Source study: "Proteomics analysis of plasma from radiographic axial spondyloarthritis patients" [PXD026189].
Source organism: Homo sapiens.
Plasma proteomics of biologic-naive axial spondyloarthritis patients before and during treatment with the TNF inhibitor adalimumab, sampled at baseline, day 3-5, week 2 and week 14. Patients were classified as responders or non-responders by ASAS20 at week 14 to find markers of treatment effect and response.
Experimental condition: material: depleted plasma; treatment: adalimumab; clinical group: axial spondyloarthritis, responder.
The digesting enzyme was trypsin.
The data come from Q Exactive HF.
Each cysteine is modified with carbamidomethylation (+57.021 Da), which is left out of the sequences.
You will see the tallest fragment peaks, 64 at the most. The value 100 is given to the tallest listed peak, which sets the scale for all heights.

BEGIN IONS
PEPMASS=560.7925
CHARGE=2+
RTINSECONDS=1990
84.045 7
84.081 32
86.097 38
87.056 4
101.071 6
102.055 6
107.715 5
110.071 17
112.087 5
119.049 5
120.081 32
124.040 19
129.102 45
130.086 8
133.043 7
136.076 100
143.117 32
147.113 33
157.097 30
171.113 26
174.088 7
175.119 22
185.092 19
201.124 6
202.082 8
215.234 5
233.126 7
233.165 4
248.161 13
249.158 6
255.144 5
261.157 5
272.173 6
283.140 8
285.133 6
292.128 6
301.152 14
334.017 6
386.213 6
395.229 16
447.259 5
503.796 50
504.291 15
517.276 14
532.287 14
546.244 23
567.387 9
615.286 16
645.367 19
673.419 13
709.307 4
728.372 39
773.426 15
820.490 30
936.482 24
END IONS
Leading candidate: SPYQIHFTK
Probability correct: 0.99
Modifications: none | Bonds covered: 8 of 8 | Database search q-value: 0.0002 | Order not fixed by the main ion series: none
Peak labels: 84.05 is imm(Q-NH3), 84.08 is imm(K-NH3), 86.10 is imm(L/I), 101.07 is imm(Q), 110.07 is imm(H), 120.08 is imm(F), 129.10 is y1-H2O+, 130.09 is y1-NH3+, 136.08 is imm(Y), 147.11 is y1+, 157.10 is a2+, 185.09 is b2+, 248.16 is y2+, 285.13 is internal-HF, 292.13 is internal-YQ, 395.23 is y3+, 517.28 is y8++, 532.29 is y4+, 645.37 is y5+, 773.43 is y6+, 936.48 is y7+